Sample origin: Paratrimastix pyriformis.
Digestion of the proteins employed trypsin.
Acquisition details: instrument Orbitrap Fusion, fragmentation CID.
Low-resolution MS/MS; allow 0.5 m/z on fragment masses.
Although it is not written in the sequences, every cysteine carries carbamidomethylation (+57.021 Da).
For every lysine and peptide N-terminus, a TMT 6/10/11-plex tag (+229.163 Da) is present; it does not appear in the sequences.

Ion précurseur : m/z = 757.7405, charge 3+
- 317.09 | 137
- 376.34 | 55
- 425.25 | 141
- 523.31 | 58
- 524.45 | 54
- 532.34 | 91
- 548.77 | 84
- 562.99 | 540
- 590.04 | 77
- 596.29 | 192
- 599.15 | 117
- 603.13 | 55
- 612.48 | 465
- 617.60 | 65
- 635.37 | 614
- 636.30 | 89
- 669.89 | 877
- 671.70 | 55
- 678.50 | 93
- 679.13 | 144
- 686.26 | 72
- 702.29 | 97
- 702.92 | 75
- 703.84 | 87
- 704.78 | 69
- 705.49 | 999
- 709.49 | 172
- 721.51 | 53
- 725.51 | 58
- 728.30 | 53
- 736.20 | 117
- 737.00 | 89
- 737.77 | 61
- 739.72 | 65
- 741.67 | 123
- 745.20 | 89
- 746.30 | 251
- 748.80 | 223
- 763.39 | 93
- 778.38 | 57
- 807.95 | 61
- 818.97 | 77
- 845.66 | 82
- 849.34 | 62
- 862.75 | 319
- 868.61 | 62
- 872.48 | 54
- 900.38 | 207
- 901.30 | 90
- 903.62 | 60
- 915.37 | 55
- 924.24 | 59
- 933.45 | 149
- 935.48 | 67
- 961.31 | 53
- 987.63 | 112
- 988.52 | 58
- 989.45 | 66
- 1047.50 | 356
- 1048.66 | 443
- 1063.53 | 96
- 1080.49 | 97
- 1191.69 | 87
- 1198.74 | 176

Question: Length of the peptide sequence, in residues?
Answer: 17 residues.

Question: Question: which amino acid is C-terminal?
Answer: R, arginine.

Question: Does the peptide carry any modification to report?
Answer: No, none.

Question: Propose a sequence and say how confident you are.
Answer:
1) QIQETAYQFAVQPLSYR, probability 0.99

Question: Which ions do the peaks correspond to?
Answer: 705.49 b10²⁺, 669.89 b9²⁺, 635.37 y5, 1048.66 b16²⁺, 862.75 y7, 900.38 b6, 933.45 y8, 425.25 y3, 599.15 b3, 1080.49 y9, 1063.53 b7, 763.39 y6, 901.30 b6 isotope, 636.30 y5 isotope, 1191.69 b8, 818.97 b12²⁺, 686.26 y11²⁺, 924.24 b14²⁺, 872.48 a6, 728.30 b4

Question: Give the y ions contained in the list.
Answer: y3, y5, y6, y7, y8, y9 and y11.